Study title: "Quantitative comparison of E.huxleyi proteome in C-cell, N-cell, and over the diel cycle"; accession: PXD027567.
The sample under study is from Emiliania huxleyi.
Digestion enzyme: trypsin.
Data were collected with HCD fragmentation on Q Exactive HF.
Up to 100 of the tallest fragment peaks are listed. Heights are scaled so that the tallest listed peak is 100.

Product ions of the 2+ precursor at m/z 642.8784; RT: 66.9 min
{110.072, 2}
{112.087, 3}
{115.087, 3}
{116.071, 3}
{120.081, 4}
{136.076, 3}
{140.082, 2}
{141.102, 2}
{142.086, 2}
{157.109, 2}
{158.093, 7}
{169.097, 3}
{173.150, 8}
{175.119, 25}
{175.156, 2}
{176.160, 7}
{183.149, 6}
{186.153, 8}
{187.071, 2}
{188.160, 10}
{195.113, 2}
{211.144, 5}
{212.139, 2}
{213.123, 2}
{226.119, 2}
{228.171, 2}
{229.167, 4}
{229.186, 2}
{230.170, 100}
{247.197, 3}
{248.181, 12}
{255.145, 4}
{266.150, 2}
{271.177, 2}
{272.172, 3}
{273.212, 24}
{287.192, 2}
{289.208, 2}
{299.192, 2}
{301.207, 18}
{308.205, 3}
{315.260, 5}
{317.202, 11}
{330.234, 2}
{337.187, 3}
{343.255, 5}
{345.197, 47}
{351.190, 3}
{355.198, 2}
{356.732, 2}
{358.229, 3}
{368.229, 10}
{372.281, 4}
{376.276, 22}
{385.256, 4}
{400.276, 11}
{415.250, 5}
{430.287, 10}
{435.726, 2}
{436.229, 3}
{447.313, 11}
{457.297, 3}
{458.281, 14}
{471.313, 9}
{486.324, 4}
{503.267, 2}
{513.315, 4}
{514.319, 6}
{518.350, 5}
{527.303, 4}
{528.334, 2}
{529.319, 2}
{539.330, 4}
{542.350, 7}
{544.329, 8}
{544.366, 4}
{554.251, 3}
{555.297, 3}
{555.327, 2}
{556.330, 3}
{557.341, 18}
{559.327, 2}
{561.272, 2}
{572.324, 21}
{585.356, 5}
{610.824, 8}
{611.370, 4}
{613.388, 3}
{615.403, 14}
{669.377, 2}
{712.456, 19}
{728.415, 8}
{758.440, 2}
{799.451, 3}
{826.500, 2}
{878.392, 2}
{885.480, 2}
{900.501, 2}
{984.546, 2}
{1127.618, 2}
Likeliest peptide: (+229.16)-AVAAADATPLR
Match probability: 0.99
Modified residues: a TMT 6/10/11-plex tag on the N-terminus | Molecular formula: C53[13C]4H98N15[15N]O17 | Calculated mass: 1283.7400 Da | Explained intensity: 40% | Cleavages seen: 9 of 10 | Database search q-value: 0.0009 | Protein match: inositol-polyphosphate 5-phosphatase (EMIHUDRAFT_443392, R1EUN4) | Location: 267-277 | Observed mass: 1283.742 Da | Residues the ladder does not order: P9-L10
Assigned peaks: 112.087 (imm(R-NH3)), 157.109 (y1-H2O), 158.093 (y1-NH3), 175.119 (y1), 230.170 (cleaved tag), 271.177 (y2-NH3), 273.212 (a1), 301.207 (b1), 368.229 (y3-NH3), 372.281 (a2), 385.256 (y3), 400.276 (b2), 471.313 (b3), 539.330 (y5-H2O), 542.350 (b4), 557.341 (y5), 613.388 (b5), 728.415 (b6), 799.451 (b7), 885.480 (y9), 900.501 (b8), 984.546 (y10)
Probably mixed in: (+229.16)-DLNPPAAK(+229.16), 2+, precursor 642.39. Ions: 376.276 (y1), 447.313 (y2), 458.281 (b2), 518.350 (y3), 572.324 (b3), 615.403 (y4), 669.377 (b4), 712.456 (y5), 826.500 (y6)